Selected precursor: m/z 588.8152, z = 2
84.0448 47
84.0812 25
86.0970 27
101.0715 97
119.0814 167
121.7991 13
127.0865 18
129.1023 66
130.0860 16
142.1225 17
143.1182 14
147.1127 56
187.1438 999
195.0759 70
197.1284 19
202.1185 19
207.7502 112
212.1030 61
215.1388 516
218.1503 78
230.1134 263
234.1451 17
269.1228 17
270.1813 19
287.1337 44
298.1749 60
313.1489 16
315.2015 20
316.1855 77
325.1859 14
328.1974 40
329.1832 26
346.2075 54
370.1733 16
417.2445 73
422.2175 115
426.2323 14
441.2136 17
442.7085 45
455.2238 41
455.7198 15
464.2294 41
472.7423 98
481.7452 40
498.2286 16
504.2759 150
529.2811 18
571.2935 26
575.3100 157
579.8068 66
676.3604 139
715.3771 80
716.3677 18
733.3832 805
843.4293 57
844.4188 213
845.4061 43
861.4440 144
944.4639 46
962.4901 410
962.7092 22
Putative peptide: TLTQGTASAQAK
Certainty: high
Modified residues: none
Elemental formula: C48H85N15O19
Theoretical neutral mass: 1175.6146 Da
Matched intensity: 86%
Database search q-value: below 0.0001
Protein match: Peptidase (RAM_47415, A0A9R0P7U6)
Protein positions: 354-365
Order taken from the database: T1-L2
Assigned peaks:
147.1127 y_1 +K
218.1503 y_2 +A
346.2075 y_3 +Q
417.2445 y_4 +A
504.2759 y_5 +S
575.3100 y_6 +A
676.3604 y_7 +T
733.3832 y_8 +G
861.4440 y_9 +Q
962.4901 y_10 +T
481.7452 y_10(2+)
215.1388 b_2 +TL
316.1855 b_3 +T
129.1023 y_1-H2O
130.0860 y_1-NH3
328.1974 y_3-H2O
329.1832 y_3-NH3
715.3771 y_8-H2O
843.4293 y_9-H2O
844.4188 y_9-NH3
422.2175 y_9-H2O(2+)
472.7423 y_10-H2O(2+)
529.2811 y_11-H2O(2+)
197.1284 b_2-H2O
298.1749 b_3-H2O
426.2323 b_4-H2O
187.1438 a_2
579.8068 prec-H2O(2+)
202.1185 internal TQ-CO
212.1030 internal TQ-H2O
230.1134 internal TQ
269.1228 internal TQG-H2O
287.1337 internal TQG
84.0448 Q-NH3 immonium
84.0812 K-NH3 immonium
86.0970 L/I immonium
101.0715 Q immonium

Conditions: This sample is of Amycolatopsis mediterranei S699 origin. Experimental condition: material: cells. Digestion enzyme: trypsin. The instrument was Q Exactive.